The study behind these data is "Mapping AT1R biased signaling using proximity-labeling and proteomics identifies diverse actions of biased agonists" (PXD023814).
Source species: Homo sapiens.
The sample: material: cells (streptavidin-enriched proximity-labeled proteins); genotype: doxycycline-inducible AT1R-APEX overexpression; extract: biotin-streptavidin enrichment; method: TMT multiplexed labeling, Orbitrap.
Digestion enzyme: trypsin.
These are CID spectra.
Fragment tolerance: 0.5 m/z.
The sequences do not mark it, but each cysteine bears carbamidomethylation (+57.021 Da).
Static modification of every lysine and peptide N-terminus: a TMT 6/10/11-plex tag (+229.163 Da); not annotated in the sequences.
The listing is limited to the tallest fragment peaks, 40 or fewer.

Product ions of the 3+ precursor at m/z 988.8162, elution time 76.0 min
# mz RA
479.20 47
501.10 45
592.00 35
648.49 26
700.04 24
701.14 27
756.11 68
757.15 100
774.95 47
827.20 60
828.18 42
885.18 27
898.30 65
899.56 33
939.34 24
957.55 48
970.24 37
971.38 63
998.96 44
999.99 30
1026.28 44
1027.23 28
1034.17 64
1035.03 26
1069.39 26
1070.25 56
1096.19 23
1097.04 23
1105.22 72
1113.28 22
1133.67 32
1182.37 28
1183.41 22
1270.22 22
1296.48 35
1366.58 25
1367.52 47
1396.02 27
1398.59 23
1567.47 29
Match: AAEPTANGGLALASIEDQGAAAGGYCGSR
Match confidence: 0.90
PTMs: only the fixed ones
Formula: C120[13C]4H199N36[15N]O45S
Precursor mass error: +0.7 ppm
Explained intensity: 56%
Protein match: Neutral amino acid transporter B(0) (SLC1A5, Q15758)
Residues: 14-42
Organism: Homo sapiens
Observed mass: 2963.427 Da
Annotation: 479.20 = y4+, 756.11 = y7+, 827.20 = y8+, 898.30 = y9+, 1026.28 = y11+, 1398.59 = y14+, 700.04 = y14++, 501.10 = b3+, 1182.37 = b11+, 648.49 = b12++, 1366.58 = b13+, 970.24 = b18++, 998.96 = b19++, 1034.17 = b20++, 1069.39 = b21++, 1105.22 = b22++, 1396.02 = b28++, 774.95 = b15-H2O++, 1096.19 = b22-H2O++, 1133.67 = b23++ or y24++, 1027.23 = y11+ M+1, 1183.41 = b11+ M+1